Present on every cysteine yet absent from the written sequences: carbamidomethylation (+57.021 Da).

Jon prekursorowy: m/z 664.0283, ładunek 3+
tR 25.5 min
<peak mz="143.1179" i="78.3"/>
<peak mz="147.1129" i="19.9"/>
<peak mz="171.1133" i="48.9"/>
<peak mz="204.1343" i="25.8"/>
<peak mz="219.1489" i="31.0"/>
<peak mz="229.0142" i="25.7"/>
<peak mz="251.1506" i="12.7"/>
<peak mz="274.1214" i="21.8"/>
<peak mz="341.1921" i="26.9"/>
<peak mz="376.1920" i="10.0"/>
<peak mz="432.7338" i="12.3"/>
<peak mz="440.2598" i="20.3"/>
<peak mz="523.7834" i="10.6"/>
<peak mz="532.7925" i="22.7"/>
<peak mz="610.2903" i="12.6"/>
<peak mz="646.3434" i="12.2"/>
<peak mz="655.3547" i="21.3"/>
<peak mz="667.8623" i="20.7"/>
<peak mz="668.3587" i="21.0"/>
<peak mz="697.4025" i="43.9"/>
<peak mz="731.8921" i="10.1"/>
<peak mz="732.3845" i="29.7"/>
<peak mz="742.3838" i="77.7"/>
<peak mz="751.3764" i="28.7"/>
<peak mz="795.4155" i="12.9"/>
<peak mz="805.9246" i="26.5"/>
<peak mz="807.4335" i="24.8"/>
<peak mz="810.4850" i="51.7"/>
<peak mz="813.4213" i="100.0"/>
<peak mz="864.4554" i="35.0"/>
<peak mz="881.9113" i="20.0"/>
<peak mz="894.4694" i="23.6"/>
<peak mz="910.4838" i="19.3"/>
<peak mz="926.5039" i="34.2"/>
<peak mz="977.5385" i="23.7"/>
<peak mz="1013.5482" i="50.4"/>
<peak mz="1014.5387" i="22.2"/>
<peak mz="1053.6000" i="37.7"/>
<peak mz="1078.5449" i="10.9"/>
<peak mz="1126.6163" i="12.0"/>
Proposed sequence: AVADKHELLSLASSNHLGK [99%]
Modifications: none | Chemical formula: C86H144N26O28 | Theoretical neutral mass: 1989.0643 Da | Share of listed intensity explained: 59% | Source protein: Eukaryotic translation initiation factor 3 subunit H (EIF3H, O15372) | Location: 223-241 | Taxon: Homo sapiens | Stretches of unproven order: A1-V2, A3-E7, S14-L17
Matched peaks: 143.1179 = a2; 147.1129 = y1; 171.1133 = b2; 204.1343 = y2; 251.1506 = int(HL); 376.1920 = b7^2; 432.7338 = b8^2; 523.7834 = b10-H2O^2; 532.7925 = b10^2; 655.3547 = y6; 668.3587 = b13^2; 742.3838 = y7; 751.3764 = b7; 795.4155 = y8-H2O; 813.4213 = y8; 864.4554 = b8; 910.4838 = y17^2; 926.5039 = y9; 977.5385 = b9; 1013.5482 = y10; 1126.6163 = y11

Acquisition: Taxonomy: Homo sapiens. Ions fragmented via HCD.